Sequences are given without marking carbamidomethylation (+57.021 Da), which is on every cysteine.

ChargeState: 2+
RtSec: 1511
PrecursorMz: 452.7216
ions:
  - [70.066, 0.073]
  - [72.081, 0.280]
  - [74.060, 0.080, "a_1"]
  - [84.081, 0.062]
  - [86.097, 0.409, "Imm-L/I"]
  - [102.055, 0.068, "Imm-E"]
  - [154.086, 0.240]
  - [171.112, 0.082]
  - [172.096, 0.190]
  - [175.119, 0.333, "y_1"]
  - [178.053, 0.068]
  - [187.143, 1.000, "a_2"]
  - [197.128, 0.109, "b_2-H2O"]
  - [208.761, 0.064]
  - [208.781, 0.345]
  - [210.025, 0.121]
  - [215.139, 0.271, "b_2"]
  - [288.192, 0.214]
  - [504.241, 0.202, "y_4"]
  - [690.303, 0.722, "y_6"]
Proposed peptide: TLADEAER
Chance of being right: 0.90
Modified residues: none; Molecular formula: C36H61N11O16; Cleavages seen: 3 of 7; From protein: LuxR family transcriptional regulator fused with ATPase domain (RAM_38420, A0A9R0UCR9); Protein positions: 645-652; Taxon: Amycolatopsis mediterranei

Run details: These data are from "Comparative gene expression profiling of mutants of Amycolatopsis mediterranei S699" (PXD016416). The material is from Amycolatopsis mediterranei S699. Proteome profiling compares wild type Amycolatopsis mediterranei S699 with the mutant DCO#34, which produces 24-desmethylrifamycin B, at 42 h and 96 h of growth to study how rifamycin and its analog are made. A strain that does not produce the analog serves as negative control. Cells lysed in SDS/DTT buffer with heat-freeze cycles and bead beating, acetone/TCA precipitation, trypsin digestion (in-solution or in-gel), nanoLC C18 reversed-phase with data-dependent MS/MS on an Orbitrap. Sample conditions: material: cells. Protein cleavage by trypsin. Instrument: Q Exactive.